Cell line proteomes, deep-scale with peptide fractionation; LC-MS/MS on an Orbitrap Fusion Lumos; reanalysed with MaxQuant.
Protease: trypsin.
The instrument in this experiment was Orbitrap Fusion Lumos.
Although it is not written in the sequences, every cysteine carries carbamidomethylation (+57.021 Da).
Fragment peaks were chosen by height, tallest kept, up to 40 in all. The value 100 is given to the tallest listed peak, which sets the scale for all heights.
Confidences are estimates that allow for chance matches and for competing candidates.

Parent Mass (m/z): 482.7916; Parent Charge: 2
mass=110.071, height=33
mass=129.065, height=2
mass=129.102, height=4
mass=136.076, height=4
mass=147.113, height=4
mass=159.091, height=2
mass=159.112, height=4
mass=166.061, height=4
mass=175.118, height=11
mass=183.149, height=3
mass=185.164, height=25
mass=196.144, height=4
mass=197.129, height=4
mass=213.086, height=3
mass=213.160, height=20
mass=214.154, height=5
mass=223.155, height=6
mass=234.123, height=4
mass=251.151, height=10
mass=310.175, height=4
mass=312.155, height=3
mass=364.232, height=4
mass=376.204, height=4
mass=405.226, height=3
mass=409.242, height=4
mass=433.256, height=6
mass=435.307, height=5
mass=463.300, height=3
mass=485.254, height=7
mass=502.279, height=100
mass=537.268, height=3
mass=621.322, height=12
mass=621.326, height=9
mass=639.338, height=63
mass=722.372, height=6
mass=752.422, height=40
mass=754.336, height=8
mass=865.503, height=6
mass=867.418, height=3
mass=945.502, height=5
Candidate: VLLHPMVR
Confidence: almost certain, 99%
Competing matches: none close
PTMs: none | Chemical formula: C44H77N13O9S | Theoretical neutral mass: 963.5688 Da | Precursor mass error: -0.2 ppm | Bond coverage: 6 of 7 | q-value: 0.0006
Ion assignments: 175.118 y1; 405.226 y3; 502.279 y4; 639.338 y5; 752.422 y6; 865.503 y7; 433.256 y7++; 213.160 b2; 463.300 b4; 485.254 y4-NH3; 185.164 a2; 435.307 a4; 223.155 LH-CO internal; 251.151 LH internal; 364.232 LLH internal; 110.071 immonium H